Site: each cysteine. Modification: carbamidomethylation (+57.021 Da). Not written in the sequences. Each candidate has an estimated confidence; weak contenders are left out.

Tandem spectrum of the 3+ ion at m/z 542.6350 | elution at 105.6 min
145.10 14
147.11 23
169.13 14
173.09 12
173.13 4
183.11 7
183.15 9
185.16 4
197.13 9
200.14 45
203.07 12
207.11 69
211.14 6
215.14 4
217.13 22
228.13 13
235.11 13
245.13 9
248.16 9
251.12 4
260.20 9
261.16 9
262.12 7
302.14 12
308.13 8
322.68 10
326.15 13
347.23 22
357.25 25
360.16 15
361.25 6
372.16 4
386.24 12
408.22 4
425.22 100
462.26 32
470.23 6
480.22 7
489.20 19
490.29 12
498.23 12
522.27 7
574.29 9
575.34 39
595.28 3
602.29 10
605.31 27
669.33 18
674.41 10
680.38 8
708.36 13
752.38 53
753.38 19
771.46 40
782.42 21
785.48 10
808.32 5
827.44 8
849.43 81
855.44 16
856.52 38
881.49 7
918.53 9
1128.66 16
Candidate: ATTSHPLFPVLN(+0.98)SLK
Confidence: 0.99
Monoisotopic mass: 1624.8825 Da
Precursor error: +0.4 ppm
Explained intensity: 30%
Bond coverage: 11 of 14
Source protein: Uncharacterized protein (Bd2212, Q6ML11)
Explained peaks: 147.11 (y1) | 260.20 (y2) | 347.23 (y3) | 462.26 (y4) | 575.34 (y5) | 674.41 (y6) | 771.46 (y7) | 386.24 (y7++) | 918.53 (y8) | 1128.66 (y10) | 173.09 (b2) | 498.23 (b5) | 595.28 (b6) | 708.36 (b7) | 855.44 (b8) | 480.22 (b5-H2O) | 145.10 (a2) | 470.23 (a5) | 680.38 (a7) | 827.44 (a8) | 308.13 (int(TSH-H2O)) | 326.15 (int(TSH))

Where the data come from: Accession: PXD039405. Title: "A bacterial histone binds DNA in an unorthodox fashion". Experimental condition: organism: Bdellovibrio bacteriovorus; material: cells; extract: whole cell extract; method: Q Exactive, HCD, 120 min gradient. Proteins were digested with trypsin. MS/MS fragmentation: HCD.